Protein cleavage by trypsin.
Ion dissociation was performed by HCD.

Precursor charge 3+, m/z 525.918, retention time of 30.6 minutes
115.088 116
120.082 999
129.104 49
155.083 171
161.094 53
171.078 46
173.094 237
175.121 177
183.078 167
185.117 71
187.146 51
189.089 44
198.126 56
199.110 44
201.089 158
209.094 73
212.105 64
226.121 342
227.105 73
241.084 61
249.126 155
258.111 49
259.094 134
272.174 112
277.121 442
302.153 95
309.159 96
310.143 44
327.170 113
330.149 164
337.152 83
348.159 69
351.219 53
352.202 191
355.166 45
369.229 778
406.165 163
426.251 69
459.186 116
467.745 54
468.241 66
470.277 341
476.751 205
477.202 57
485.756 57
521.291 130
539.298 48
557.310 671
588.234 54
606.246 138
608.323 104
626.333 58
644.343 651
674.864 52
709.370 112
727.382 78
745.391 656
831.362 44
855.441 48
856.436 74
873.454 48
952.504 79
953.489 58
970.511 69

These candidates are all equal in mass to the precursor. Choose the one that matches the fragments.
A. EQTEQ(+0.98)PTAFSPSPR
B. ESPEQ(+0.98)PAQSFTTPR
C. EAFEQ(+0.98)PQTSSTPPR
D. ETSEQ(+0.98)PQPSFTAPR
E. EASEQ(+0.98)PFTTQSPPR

EAFEQ(+0.98)PQTSSTPPR, candidate C. The number of matched b and y ions is 3 for A, 2 for B, 16 for C, 2 for D and 5 for E.

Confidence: 99%
Assigned peaks:
ion	m/z
y1 +R	175.121
y2 +P	272.174
y3 +P	369.229
y3++	185.117
y4 +T	470.277
y5 +S	557.310
y6 +S	644.343
y7 +T	745.391
y8 +Q	873.454
y9 +P	970.511
y9++	485.756
b2 +EA	201.089
b3 +F	348.159
b4 +E	477.202
b5 +Q(+0.98)	606.246
b7 +PQ	831.362
y3-H2O	351.219
y3-NH3	352.202
y5-H2O	539.298
y6-H2O	626.333
y7-H2O	727.382
y8-H2O	855.441
y9-H2O++	476.751
b2-H2O	183.078
b3-H2O	330.149
b5-H2O	588.234
a2	173.094
int. TS-CO	161.094
int. TS-H2O	171.078
int. TS	189.089
int. PQ-CO	198.126
int. TP	199.110
int. PQ	226.121
int. Q(+0.98)P	227.105
int. EQ(+0.98)-H2O	241.084
int. FE-CO	249.126
int. EQ(+0.98)	259.094
int. FE	277.121
int. PQT-H2O	309.159
int. PQT	327.170
int. Q(+0.98)PQ	355.166
int. FEQ(+0.98)	406.165
imm F	120.082